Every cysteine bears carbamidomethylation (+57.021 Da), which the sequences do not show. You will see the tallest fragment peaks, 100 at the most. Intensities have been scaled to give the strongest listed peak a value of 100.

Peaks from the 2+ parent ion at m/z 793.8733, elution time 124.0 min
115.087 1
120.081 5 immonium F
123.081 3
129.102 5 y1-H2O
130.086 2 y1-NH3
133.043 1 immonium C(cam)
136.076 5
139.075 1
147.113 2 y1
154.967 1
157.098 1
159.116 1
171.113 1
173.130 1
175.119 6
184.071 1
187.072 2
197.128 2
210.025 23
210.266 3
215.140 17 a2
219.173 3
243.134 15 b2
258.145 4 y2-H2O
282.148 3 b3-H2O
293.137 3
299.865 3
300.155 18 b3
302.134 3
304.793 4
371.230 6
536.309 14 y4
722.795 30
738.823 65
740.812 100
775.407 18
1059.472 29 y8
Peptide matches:
1) LEGVETCFDLFEK [0.90]
Modifications: only the fixed ones | Calculated monoisotopic mass: 1585.7334 Da | Mass error: -0.9 ppm | Protein: Long-chain-fatty-acid--CoA ligase (CHLRE_03g182050v5, A8JH58) | Location: 29-41 | Taxon: Chlamydomonas reinhardtii | Observed mass: 1585.732 Da | Stretches of unproven order: L1-E2, V4-E5, T6-D9, L10-E12

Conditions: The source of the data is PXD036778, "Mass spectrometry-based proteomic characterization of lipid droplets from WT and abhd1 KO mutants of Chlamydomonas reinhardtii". The sample is from Chlamydomonas reinhardtii. Sample conditions: material: isolated lipid droplets; treatment: nitrogen starvation; genotype: abhd1-2 knockout. Protein digestion was performed with trypsin. The mass spectrometer used for acquisition was Q Exactive HF.